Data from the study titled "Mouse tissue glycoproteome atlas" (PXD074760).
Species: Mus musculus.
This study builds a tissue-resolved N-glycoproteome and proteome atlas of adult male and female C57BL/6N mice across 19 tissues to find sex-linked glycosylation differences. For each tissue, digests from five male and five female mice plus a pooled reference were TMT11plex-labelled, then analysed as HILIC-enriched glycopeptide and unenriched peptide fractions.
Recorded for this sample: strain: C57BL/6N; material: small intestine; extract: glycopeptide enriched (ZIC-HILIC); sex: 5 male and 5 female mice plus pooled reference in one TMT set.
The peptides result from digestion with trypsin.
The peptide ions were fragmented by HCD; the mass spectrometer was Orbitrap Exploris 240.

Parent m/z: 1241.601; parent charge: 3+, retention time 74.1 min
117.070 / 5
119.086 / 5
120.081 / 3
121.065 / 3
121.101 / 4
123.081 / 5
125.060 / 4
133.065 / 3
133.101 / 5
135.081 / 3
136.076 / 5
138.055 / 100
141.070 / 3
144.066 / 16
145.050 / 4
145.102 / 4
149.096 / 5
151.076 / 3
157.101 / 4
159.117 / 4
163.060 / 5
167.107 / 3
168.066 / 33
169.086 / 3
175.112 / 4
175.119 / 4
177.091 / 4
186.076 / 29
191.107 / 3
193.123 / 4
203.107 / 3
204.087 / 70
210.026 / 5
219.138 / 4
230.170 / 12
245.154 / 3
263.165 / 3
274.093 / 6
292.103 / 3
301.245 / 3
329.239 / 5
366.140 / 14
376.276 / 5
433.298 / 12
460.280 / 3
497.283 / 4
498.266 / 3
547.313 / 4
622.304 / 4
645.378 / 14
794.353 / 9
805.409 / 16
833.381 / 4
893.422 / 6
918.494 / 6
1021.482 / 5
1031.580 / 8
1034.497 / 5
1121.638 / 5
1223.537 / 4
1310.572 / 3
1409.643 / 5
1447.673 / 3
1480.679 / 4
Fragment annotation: 376.276 [y1 +K(tmt)], 433.298 [y2 +G], 645.378 [y4 +PD], 805.409 [y5 +C(cam)], 918.494 [y6 +I], 1031.580 [y7 +L], 1034.497 [y28(3+)], 622.304 [b3 +(tmt)-NYD], 794.353 [b5 +GD], 893.422 [b6 +V], 1021.482 [b7 +Q], 1223.537 [b9 +SD], 1310.572 [b10 +S], 1409.643 [b11 +V], 1480.679 [b12 +A], 136.076 [immonium Y], 230.170 [intact tag]
Assignment: (tmt)-NYDGDVQSDSVAQGYGSLGMMTSVLIC(cam)PDGK(tmt)
Probability correct: 90%
Mods: a TMT 6/10/11-plex tag on the N-terminus, carbamidomethylation on C27 and a TMT 6/10/11-plex tag on K31
Theoretical neutral mass: 3721.7679 Da
Share of listed intensity explained: 23%
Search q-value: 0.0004
Organism: Mus musculus
Order not shown by the fragments: N1-D3, G4-D5, S8-D9, Q13-V24, P28-D29